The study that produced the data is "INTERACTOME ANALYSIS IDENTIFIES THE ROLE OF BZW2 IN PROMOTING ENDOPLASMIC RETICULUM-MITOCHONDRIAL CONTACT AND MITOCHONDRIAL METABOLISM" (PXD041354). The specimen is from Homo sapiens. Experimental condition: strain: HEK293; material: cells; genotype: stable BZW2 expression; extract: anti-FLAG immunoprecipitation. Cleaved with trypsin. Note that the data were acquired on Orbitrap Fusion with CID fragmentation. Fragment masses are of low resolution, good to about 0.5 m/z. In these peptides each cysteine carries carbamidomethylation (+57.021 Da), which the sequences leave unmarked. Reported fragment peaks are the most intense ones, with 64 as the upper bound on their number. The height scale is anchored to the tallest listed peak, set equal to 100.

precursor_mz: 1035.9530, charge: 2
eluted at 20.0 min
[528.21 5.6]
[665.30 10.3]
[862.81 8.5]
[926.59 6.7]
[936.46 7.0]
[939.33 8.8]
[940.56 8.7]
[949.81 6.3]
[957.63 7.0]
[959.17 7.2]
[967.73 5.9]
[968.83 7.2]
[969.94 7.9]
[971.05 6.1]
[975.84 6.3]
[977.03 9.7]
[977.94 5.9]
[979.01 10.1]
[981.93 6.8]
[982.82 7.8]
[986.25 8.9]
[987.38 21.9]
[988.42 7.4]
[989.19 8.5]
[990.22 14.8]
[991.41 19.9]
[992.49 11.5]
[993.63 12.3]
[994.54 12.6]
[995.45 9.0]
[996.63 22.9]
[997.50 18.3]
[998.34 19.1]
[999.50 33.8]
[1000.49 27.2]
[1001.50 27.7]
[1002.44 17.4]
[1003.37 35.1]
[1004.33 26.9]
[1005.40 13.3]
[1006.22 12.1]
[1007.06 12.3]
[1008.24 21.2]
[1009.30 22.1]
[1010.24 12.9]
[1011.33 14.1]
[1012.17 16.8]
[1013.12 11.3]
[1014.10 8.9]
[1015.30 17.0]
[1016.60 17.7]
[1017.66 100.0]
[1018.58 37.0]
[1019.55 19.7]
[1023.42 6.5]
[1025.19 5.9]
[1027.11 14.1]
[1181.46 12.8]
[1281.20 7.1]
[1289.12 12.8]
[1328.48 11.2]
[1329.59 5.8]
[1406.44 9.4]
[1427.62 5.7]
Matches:
1. MTNHCVFSANEDHETIR[Label:13C(6)15N(4)], probable, 90%
Molecular formula: C78[13C]6H129N23[15N]4O30S2
Monoisotopic mass: 2069.8923 Da
Intensity explained: 9%
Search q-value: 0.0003
Observed mass: 2069.891 Da
Residues the ladder does not order: M1-C5, S8-A9, N10-D12, E14-R17
Assigned peaks: 528.21 is y4, 665.30 is y5, 1023.42 is y8, 1027.11 is parent-H2O++, 1181.46 is y10, 1328.48 is y11, 1329.59 is y11 isotope, 1406.44 is b12, 1427.62 is y12